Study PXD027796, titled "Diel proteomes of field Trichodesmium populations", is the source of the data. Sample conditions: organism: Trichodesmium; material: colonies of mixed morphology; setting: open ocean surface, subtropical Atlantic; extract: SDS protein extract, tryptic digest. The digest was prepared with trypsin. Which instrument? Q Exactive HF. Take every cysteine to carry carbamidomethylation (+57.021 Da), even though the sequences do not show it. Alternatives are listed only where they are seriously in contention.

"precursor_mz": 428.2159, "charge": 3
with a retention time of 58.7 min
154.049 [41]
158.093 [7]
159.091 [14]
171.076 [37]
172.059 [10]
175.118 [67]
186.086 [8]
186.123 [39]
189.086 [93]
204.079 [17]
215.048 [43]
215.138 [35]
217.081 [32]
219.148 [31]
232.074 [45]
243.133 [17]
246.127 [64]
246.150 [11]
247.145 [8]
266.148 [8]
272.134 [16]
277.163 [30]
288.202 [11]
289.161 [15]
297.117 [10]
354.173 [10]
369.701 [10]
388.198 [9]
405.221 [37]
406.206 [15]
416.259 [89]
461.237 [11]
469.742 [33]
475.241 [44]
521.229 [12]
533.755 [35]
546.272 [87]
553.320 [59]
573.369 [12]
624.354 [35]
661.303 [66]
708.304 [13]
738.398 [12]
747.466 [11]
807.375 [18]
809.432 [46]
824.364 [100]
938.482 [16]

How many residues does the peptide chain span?
A total of 12 residues.

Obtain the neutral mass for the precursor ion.
The expression (m/z − 1.00728) × 3 evaluates to 1281.626 Da.

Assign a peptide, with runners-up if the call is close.
ACIEANAHGLAR
Confidence: near certain, 99%

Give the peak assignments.
158.093 y1-NH3
175.118 y1
204.079 a2
232.074 b2
277.163 y5 2+
369.701 y7 2+
405.221 y8 2+
416.259 y4
469.742 y9 2+
553.320 y5
624.354 y6
738.398 y7
809.432 y8
938.482 y9

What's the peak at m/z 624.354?
It is y6 at m/z 624.354: the last 6 residues (AHGLAR), charge 1+.

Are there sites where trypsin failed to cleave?
No.